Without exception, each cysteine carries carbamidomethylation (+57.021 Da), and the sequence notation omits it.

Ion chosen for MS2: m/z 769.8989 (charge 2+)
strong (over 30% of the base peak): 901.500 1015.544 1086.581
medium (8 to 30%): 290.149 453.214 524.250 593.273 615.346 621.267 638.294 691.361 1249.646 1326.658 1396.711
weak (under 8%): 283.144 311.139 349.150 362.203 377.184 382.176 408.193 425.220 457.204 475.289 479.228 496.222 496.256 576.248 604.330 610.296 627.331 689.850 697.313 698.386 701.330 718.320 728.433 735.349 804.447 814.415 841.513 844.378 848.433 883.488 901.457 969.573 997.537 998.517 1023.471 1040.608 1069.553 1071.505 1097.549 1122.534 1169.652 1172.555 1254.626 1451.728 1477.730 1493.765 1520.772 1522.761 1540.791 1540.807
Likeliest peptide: AAFYANPLSELSQK, probability 0.99
PTMs: none
Monoisotopic mass: 1537.7777 Da
Error: +3.6 ppm
Intensity explained: 76%
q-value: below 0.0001
Precursor neutral mass: 1537.783 Da
Assignments: FY-CO internal at 283.144; b_3 at 290.149; FY internal at 311.139; YAN internal at 349.150; y_3 at 362.203; AFY internal at 382.176; a_4 at 425.220; b_4 at 453.214; y_4 at 475.289; FYAN internal at 496.222; a_5 at 496.256; b_5 at 524.250; y_5 at 604.330; a_6 at 610.296; b_6-NH3 at 621.267; PLSELS internal at 627.331; b_6 at 638.294; y_12-H2O++ at 689.850; y_6 at 691.361; b_7-NH3 at 718.320; b_7 at 735.349; y_7 at 804.447; b_8 at 848.433; y_8-H2O at 883.488; y_8 at 901.500; y_9-H2O at 997.537; y_9-NH3 at 998.517; y_9 at 1015.544; y_10-NH3 at 1069.553; y_10 at 1086.581; y_11 at 1249.646; y_12 at 1396.711

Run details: Organism of origin: Chryseobacterium nematophagum. The sample: material: culture supernatant (secreted proteins); genotype: wild type; time: overnight culture; extract: TCA precipitation. The enzyme used for digestion was trypsin. Measurements were performed with timsTOF HT as the instrument.